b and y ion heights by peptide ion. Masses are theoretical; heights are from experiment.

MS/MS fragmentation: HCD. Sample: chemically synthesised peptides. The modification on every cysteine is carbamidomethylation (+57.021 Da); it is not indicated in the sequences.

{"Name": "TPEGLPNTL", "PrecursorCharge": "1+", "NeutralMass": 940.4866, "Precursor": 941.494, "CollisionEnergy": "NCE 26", "mz": [199.108,385.172,444.245,498.256,557.329,595.309,614.351,709.352,743.393,810.399,840.446], "ab": [2,10,100,54,5,2,4,6,2,9,6], "assignment": ["b2","b4","y4","b5","y5","b6","y6","b7","y7","b8","y8"]}

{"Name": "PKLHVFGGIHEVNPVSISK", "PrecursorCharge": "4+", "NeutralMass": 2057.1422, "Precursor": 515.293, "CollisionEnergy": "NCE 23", "mz": [147.113,226.155,234.145,238.653,288.187,315.695,347.229,361.721,362.878,405.893,434.261,438.915,475.285,476.298,476.930,486.772,495.268,509.281,528.291,542.303,543.814,571.314,575.366,608.335,611.672,630.382,654.370,657.870,668.865,714.891,742.399,744.425,791.933,843.493,972.536], "ab": [8,2,14,3,47,20,3,23,18,63,71,54,3,14,86,3,4,23,13,2,19,7,3,27,24,44,27,13,50,100,65,48,4,14,3], "assignment": ["y1","b2","y2","b4^2","b5^2","y6^2","y3","b6^2","b10^3","b11^3","y4","b12^3","b9^2","b4","b13^3","y9^2","y14^3","b14^3","y15^3","b15^3","b10^2","b16^3","b5","b11^2","y17^3","y6","y18^3","b12^2","y13^2","b13^2","y14^2","y7","y15^2","y8","y9"]}

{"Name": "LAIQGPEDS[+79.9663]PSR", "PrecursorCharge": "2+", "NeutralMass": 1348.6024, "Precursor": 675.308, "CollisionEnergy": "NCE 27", "mz": [175.119,185.128,298.213,359.204,426.271,483.293,526.202,526.706,583.248,641.229,867.324,924.346,1052.404,1165.489], "ab": [22,24,13,18,10,8,9,23,23,6,33,100,7,6], "assignment": ["y1","b2","b3","y3","b4","b5","y4","y9^2","y10^2","y5","y7","y8","y9","y10"]}

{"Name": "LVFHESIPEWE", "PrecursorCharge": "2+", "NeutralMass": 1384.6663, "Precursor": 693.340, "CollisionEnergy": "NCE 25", "mz": [148.060,213.160,334.140,462.253,463.182,497.287,526.774,560.235,619.814,626.330,673.319,713.362,826.446,923.499,1052.541,1173.521,1238.620], "ab": [11,1,53,2,2,3,5,100,11,10,2,18,97,5,99,3,10], "assignment": ["y1","b2","y2","b8^2","y3","b4","b9^2","y4","b10^2","b5","y5","b6","b7","b8","b9","y9","b10"]}

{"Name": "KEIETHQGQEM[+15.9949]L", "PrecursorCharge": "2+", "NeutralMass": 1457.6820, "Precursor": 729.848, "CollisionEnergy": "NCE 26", "mz": [258.145,279.137,371.229,408.180,500.271,590.783,593.260,601.319,664.301,738.378,858.377,866.437,923.458,959.425,1051.517,1088.468,1180.559,1201.552,1330.594], "ab": [7,24,12,10,12,23,13,9,100,24,22,28,11,21,24,18,25,27,15], "assignment": ["b2","y2","b3","y3","b4","b10^2","y5","b5","b11^2","b6","y7","b7","b8","y8","b9","y9","b10","y10","y11"]}

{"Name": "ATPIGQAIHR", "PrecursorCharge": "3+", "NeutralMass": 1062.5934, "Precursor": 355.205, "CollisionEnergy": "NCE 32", "mz": [156.593,173.092,175.119,213.135,312.178,341.193,383.229,397.735,425.262,446.262,496.299,624.358,681.379,794.463], "ab": [6,15,70,2,46,10,2,4,20,2,37,9,100,27], "assignment": ["y2^2","b2","y1","y3^2","y2","y6^2","b4","y7^2","y3","y8^2","y4","y5","y6","y7"]}

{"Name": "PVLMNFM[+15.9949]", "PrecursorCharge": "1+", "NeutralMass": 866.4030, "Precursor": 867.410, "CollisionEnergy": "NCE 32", "mz": [166.053,197.128,310.213,313.122,427.165,441.253,555.296,558.205,671.289,702.364], "ab": [22,73,100,49,14,15,18,12,8,14], "assignment": ["y1","b2","b3","y2","y3","b4","b5","y4","y5","b6"]}

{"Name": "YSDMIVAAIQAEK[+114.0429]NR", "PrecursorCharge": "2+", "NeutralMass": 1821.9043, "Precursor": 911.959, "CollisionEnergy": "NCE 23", "mz": [175.119,289.162,366.130,497.170,531.300,610.254,660.342,709.323,729.398,731.379,780.360,851.397,859.438,964.481,972.522,1043.559,1092.539,1114.596,1163.577,1213.665,1292.619,1326.749,1534.757], "ab": [7,12,16,24,19,39,23,35,5,46,28,42,81,29,71,72,10,100,6,81,5,18,5], "assignment": ["y1","y2","b3","b4","y3","b5","y4","b6","y12^2","y5","b7","b8","y6","b9","y7","y8","b10","y9","b11","y10","b12","y11","b13"]}

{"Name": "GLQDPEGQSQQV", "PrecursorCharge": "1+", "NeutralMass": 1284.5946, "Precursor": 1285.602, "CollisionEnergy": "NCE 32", "mz": [171.113,246.145,299.171,374.203,414.198,461.235,589.294,640.294,646.315,697.315,825.374,872.411,912.406,987.438,1040.464,1168.523], "ab": [2,11,8,4,20,7,4,18,13,20,53,100,22,11,14,7], "assignment": ["b2","y2","b3","y3","b4","y4","y5","b6","y6","b7","b8","y8","b9","y9","b10","b11"]}

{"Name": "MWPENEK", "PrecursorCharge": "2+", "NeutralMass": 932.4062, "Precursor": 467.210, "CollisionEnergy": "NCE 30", "mz": [147.113,276.155,308.650,318.127,390.198,519.241,616.294,802.373], "ab": [3,1,10,13,14,6,100,7], "assignment": ["y1","y2","y5^2","b2","y3","y4","y5","y6"]}

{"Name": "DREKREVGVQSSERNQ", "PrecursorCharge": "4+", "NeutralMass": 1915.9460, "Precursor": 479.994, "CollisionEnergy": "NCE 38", "mz": [147.076,261.119,272.135,317.151,343.191,401.178,407.712,417.220,457.246,485.757,535.291,546.263,552.952,590.966,599.320,633.295,642.836,720.327,750.874,848.386], "ab": [7,3,5,1,3,6,9,20,3,100,61,34,4,4,20,35,2,47,1,2], "assignment": ["y1","y2","b2","y5^2","b5^2","b3","b6^2","y3","b7^2","b8^2","b9^2","y4","b14^3","b15^3","b10^2","y5","b11^2","y6","b13^2","y7"]}

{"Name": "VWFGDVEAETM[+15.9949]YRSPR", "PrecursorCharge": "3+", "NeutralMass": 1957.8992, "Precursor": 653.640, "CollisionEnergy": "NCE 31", "mz": [175.119,258.156,272.172,286.155,359.204,463.729,563.769,628.290,677.825,704.340,735.338,763.849,837.383,930.423], "ab": [1,26,2,30,2,2,6,7,13,1,7,41,100,7], "assignment": ["y1","y4^2","y2","b2","y3","y7^2","y9^2","y10^2","y11^2","b6","y12^2","y13^2","y14^2","y15^2"]}

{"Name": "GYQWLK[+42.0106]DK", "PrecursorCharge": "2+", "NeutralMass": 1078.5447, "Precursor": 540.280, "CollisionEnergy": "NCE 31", "mz": [147.113,221.092,262.140,273.168,349.151,430.237,432.245,535.230,545.329,731.409,859.467], "ab": [6,30,22,3,19,4,60,4,57,100,35], "assignment": ["y1","b2","y2","y4^2","b3","y6^2","y3","b4","y4","y5","y6"]}